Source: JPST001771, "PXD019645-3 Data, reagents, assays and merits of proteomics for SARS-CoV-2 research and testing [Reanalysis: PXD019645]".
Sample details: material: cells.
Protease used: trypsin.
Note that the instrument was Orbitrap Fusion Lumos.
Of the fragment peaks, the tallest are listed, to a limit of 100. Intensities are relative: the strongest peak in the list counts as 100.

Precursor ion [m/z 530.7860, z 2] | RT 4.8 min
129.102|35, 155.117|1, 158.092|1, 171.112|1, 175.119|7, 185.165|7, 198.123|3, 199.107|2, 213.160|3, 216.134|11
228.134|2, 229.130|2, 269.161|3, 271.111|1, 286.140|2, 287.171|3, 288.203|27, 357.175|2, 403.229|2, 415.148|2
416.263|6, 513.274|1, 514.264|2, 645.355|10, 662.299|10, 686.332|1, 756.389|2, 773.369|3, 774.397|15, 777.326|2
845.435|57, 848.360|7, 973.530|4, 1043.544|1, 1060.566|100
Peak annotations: 175.12 y1; 288.20 y2; 403.23 y3; 645.36 y5; 774.40 y6; 845.44 y7; 973.53 y8; 216.13 b2; 287.17 b3; 773.37 b7; 158.09 y1-NH3; 514.26 y4-H2O; 756.39 y6-H2O; 198.12 b2-H2O; 199.11 b2-NH3; 269.16 b3-H2O; 1060.57 prec
Putative peptide: SKAELEDLR 99%
PTMs: none
Molecular formula: C44H77N13O17
Precursor mass error: +1.3 ppm
Explained intensity: 74%
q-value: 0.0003
Measured neutral mass: 1059.557 Da